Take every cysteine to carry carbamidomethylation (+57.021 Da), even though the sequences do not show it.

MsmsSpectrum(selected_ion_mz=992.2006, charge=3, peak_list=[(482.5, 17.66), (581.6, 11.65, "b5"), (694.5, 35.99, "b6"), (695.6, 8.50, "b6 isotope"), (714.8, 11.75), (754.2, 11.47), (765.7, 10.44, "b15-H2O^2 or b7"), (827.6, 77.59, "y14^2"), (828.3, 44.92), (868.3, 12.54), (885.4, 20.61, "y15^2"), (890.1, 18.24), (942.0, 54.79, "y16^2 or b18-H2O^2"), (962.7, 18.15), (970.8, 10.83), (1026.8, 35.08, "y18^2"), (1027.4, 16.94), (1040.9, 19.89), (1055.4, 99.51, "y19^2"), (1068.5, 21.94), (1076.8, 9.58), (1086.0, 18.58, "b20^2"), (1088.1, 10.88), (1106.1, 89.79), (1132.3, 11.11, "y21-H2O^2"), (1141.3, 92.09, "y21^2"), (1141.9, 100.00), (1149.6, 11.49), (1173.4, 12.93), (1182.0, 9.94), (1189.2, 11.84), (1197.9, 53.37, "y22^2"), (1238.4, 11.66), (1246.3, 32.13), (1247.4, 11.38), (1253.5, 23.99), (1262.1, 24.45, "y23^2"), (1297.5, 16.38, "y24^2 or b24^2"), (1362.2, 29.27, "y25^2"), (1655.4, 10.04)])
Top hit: (+26.02)-LLEAQIATGGIIDPEESHRLPVEVAYK, 0.85
PTMs: an acetaldehyde adduct on the N-terminus
Monoisotopic mass: 2973.5811 Da
Precursor mass error: -0.4 ppm
Cleavages seen: 9 of 26
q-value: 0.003
Taxon: Homo sapiens
Residues whose order the peaks leave open: L1-L2, E3-A4, A7-T8, G10-I12, P14-L20, P21-K27

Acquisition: This sample is of Homo sapiens origin. The sample: strain: MCF-7; material: cells; extract: immunoprecipitate, in-gel trypsin digest. The protease used was trypsin. Fragment tolerance: 0.5 m/z.